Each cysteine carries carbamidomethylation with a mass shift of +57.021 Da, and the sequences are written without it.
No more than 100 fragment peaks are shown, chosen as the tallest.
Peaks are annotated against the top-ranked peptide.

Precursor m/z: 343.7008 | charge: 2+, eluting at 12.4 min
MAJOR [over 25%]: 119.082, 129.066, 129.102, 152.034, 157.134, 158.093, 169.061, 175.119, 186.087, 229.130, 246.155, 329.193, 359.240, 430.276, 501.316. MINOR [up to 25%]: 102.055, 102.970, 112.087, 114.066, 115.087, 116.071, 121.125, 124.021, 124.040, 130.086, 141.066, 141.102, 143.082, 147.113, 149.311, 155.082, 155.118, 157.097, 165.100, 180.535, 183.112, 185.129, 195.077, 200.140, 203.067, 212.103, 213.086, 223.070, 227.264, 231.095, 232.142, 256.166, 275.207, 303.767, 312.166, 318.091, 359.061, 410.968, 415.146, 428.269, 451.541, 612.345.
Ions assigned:
- 112.087: Imm-R-17
- 115.087: int AA-28
- 143.082: int AA
- 157.134: int AL-28
- 158.093: a2
- 169.061: b2-17
- 175.119: y1
- 185.129: int AL
- 186.087: b2
- 229.130: a3
- 246.155: y2
- 256.166: int AAL
- 359.240: y3
- 430.276: y4
- 501.316: y5
- 612.345: y6-17
Putative peptide: GQAALAR (confidence 95%)
PTMs: none | Mass error: -0.1 ppm | Intensity explained: 49% | Bond coverage: 5 of 6 | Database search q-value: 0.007 | Protein match: Large ribosomal subunit protein uL13 (RpL13A, Q9VNE9) | Residues: 97-103 | Protein's organism: Drosophila melanogaster | Residues whose order the peaks leave open: G1-Q2

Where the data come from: Taxon: Drosophila melanogaster. Sample details: extract: affinity pull-down. Protein cleavage by trypsin. For these measurements the instrument was Q Exactive and fragmentation was done by HCD.